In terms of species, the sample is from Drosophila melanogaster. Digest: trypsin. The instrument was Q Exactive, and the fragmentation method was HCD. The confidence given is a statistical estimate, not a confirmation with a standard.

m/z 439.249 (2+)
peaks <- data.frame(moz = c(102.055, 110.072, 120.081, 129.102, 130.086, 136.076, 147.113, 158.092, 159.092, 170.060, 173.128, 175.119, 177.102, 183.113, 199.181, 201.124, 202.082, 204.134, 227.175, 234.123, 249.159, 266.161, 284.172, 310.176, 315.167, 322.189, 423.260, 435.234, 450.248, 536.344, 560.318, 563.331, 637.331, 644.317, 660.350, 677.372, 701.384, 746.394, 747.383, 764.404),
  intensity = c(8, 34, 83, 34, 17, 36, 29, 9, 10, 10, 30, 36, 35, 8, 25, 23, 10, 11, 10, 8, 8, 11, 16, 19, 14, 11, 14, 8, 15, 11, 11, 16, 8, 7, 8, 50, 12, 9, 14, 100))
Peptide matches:
* ISNLQFR - 99%
Mods: none | Monoisotopic mass: 876.4818 Da | Bonds covered: 6 of 6 | Source protein: Coatomer subunit alpha (alphaCOP, O77285) | Position in protein: 1228-1234 | Taxon: Drosophila melanogaster | Neutral mass: 876.483 Da
Assignments:
m/z 175.12: y1
m/z 322.19: y2
m/z 450.25: y3
m/z 563.33: y4
m/z 677.37: y5
m/z 764.40: y6
m/z 201.12: b2
m/z 315.17: b3
m/z 158.09: y1-17
m/z 660.35: y5-17
m/z 746.39: y6-18
m/z 747.38: y6-17
m/z 183.11: b2-18
m/z 173.13: a2
m/z 202.08: internal SN
m/z 120.08: immonium F